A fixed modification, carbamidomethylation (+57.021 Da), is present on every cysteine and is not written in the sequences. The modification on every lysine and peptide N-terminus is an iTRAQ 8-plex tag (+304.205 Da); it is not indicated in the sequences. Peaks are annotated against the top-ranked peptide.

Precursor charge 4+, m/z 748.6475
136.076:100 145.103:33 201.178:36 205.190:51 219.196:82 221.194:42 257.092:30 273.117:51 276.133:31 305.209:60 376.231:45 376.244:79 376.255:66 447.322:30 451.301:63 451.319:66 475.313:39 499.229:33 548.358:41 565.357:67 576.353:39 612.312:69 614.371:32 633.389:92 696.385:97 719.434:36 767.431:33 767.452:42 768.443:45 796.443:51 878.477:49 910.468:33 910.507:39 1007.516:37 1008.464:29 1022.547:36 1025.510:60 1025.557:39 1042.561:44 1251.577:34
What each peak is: y1+ = 451.32; y2+ = 565.36; y3+ = 696.39; y4+ = 767.43; y6+ = 1042.56; b1+ = 376.26; b2+ = 475.31; b3+ = 576.35; b4+ = 633.39; b5+ = 796.44; b6+ = 910.51; b7+ = 1025.51; y5-NH3+ = 878.48; y6-NH3+ = 1025.56; b7-H2O+ = 1007.52; a2+ = 447.32; a3+ = 548.36; internal TGN = 273.12; internal FQ = 276.13; imm(Y) = 136.08; tag ion = 305.21
Leading candidate: AVTGYNDPETGNIISLFQAMNK 90%
Modifications: only the fixed ones
Mass error: -0.8 ppm
Matched intensity: 57%
Cleavages seen: 12 of 21
Protein: SH3 domain-containing protein (DSP, A0ABI7XPD1)
Protein positions: 2344-2365
Order taken from the database: P8-L16, F17-Q18

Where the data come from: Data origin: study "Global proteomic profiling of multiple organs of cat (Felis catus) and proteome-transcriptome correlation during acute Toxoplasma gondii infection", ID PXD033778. Sample from Felis catus. Conditions of this sample: time: 7 days post-infection. The proteins were cleaved with trypsin. Instrument | TripleTOF 5600.